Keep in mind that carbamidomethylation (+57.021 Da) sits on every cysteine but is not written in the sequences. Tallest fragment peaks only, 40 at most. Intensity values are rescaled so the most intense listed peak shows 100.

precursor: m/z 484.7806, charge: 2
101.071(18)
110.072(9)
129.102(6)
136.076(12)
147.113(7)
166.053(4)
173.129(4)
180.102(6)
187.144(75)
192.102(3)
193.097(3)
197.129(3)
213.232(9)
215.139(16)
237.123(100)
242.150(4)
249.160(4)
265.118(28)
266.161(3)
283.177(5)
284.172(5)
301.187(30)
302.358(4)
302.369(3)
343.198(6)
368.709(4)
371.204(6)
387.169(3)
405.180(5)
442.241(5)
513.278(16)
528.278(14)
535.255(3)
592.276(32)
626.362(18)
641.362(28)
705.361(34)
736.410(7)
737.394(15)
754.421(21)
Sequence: TIQLAASHK
Confidence in the match: 99%
Elemental formula: C42H73N13O13 | Mass error: +1.6 ppm | Cleavages seen: 7 of 8 | Neutral mass: 967.547 Da | Cleavage: one end was not made by the enzyme
Matched peaks: y1 147.113; y2 284.172; y3 371.204; y4 442.241; y5 513.278; y6 626.362; y7 754.421; b2 215.139; b3 343.198; y1-H2O 129.102; y2-H2O 266.161; y7-H2O 736.410; y7-NH3 737.394; y7-H2O^2+ 368.709; b2-H2O 197.129; a2 187.144; Imm-Q 101.071; Imm-H 110.072

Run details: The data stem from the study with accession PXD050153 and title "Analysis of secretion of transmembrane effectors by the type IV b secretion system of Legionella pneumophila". This sample is of Legionella pneumophila origin. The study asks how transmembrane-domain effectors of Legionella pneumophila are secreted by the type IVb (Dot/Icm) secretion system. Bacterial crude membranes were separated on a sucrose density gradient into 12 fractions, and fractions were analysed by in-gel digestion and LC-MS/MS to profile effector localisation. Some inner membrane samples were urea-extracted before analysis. Sucrose gradient membrane fractionation into 12 fractions, optional 8 M urea extraction, SDS-PAGE, in-gel trypsin/chymotrypsin digestion; Easy-nLC 1200 reversed phase 57 or 87 min gradient, Q Exactive HF data-dependent HCD. Digested with trypsin. The data were collected using HCD fragmentation.